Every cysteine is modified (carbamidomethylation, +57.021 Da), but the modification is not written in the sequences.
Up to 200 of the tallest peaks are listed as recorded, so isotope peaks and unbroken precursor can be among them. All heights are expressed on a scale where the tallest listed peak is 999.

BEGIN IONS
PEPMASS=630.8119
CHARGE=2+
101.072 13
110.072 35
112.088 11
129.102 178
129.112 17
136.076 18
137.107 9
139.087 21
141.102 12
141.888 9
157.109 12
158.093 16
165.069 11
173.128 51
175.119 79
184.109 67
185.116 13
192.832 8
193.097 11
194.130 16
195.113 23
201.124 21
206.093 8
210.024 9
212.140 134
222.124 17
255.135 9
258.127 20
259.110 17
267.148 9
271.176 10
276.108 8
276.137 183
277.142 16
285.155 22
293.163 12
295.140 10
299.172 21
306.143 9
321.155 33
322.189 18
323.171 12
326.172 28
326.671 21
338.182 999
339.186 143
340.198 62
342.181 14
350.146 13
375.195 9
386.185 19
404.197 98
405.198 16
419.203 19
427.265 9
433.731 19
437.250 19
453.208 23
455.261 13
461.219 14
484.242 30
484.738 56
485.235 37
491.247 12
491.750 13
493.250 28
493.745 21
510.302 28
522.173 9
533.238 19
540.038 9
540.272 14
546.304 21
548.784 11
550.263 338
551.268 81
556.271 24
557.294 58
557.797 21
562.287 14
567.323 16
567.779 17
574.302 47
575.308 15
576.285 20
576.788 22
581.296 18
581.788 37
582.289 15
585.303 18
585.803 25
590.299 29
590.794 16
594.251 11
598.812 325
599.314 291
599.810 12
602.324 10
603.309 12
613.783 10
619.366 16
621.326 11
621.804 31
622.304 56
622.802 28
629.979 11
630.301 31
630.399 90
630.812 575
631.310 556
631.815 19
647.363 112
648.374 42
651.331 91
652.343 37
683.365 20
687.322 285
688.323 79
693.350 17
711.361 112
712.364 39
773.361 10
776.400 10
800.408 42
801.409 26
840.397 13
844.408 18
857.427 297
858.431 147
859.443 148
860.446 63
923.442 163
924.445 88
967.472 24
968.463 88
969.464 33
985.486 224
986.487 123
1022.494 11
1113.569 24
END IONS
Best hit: M(ox)KQGIHPDYR
Probability correct: 99%
PTMs: oxidation on M1 | Formula: C54H85N17O16S | Calculated monoisotopic mass: 1259.6081 Da | Backbone bonds with an ion: 9 of 9 | Taxon: Burkholderia thailandensis | Neutral mass: 1259.609 Da | Residues whose order the peaks leave open: none
Annotation:
m/z 101.072: Imm-Q
m/z 110.072: Imm-H
m/z 112.088: Imm-R-NH3
m/z 129.112: Imm-R
m/z 136.076: Imm-Y
m/z 157.109: y1-H2O
m/z 158.093: y1-NH3
m/z 175.119: y1
m/z 212.140: b2-CH4SO
m/z 258.127: b2-H2O
m/z 259.110: b2-NH3
m/z 276.137: b2
m/z 277.142: b2 M+1
m/z 299.172: internal-QGI
m/z 321.155: y2-NH3
m/z 338.182: y2
m/z 339.186: y2 M+1
m/z 340.198: b3-CH4SO
m/z 350.146: internal-HPD
m/z 386.185: b3-H2O
m/z 404.197: b3
m/z 405.198: b3 M+1
m/z 427.265: internal-KQGI
m/z 453.208: y3
m/z 461.219: b4
m/z 484.242: y8-H2O^2+
m/z 484.738: y8-NH3^2+
m/z 485.235: y8-NH3^2+ M+1
m/z 493.250: y8^2+
m/z 510.302: b5-CH4SO
m/z 533.238: y4-NH3
m/z 546.304: a5
m/z 548.784: y9-NH3^2+
m/z 550.263: y4
m/z 551.268: y4 M+1
m/z 557.294: y9^2+
m/z 557.797: y9^2+ M+1
m/z 574.302: b5
m/z 575.308: b5 M+1
m/z 598.812: precursor-CH4SO^2+
m/z 599.314: precursor-CH4SO^2+ M+1
m/z 599.810: precursor-CH4SO^2+ M+2
m/z 621.804: precursor-H2O^2+
m/z 622.304: precursor-NH3^2+
m/z 622.802: precursor-NH3^2+ M+1
m/z 630.812: precursor^2+
m/z 631.310: precursor^2+ M+1
m/z 631.815: precursor^2+ M+2
m/z 647.363: b6-CH4SO
m/z 683.365: a6
m/z 687.322: y5
m/z 688.323: y5 M+1
m/z 693.350: b6-H2O
m/z 711.361: b6
m/z 712.364: b6 M+1
m/z 800.408: y6
m/z 801.409: y6 M+1
m/z 840.397: y7-NH3
m/z 857.427: y7
m/z 858.431: y7 M+1
m/z 859.443: b8-CH4SO
m/z 860.446: b8-CH4SO M+1
m/z 923.442: b8
m/z 924.445: b8 M+1
m/z 967.472: y8-H2O
m/z 968.463: y8-NH3
m/z 969.464: y8-NH3 M+1
m/z 985.486: y8
m/z 986.487: y8 M+1

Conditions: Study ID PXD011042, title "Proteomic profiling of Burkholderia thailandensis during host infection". Species in the dataset: Homo sapiens and Burkholderia thailandensis. Proteolysis: trypsin. Analysis was carried out on Q Exactive.